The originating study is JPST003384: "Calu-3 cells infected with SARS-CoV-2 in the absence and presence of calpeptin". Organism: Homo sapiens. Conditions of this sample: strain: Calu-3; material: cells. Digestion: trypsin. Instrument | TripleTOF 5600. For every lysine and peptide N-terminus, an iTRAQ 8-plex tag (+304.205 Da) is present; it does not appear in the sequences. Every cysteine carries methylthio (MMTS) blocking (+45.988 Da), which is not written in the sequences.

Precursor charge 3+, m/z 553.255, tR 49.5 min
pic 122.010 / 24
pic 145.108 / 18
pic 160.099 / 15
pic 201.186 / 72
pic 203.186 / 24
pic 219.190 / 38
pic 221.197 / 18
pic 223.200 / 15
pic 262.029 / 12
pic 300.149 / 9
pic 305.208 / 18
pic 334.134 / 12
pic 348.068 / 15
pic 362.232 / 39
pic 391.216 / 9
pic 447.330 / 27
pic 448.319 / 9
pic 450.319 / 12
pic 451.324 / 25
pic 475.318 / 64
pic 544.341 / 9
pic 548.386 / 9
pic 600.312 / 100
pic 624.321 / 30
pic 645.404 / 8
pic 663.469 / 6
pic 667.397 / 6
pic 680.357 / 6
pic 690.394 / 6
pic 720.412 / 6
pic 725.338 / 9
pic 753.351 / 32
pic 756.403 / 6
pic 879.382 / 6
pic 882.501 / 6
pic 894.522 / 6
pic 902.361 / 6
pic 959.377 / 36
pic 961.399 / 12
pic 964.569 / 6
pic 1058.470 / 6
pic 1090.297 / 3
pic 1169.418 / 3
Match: GICECGVCK (99%)
Modified residues: only the fixed ones
Monoisotopic mass: 1656.7450 Da
Share of listed intensity explained: 46%
Cleavages seen: 8 of 8
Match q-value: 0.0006
From protein: Integrin beta-1 (ITGB1, P05556)
Position in protein: 611-619
Order not shown by the fragments: none
Fragment annotation:
* 362.232 = b1
* 447.330 = a2
* 451.324 = y1
* 475.318 = b2
* 600.312 = y2
* 624.321 = b3
* 753.351 = b4
* 756.403 = y4
* 902.361 = b5
* 959.377 = b6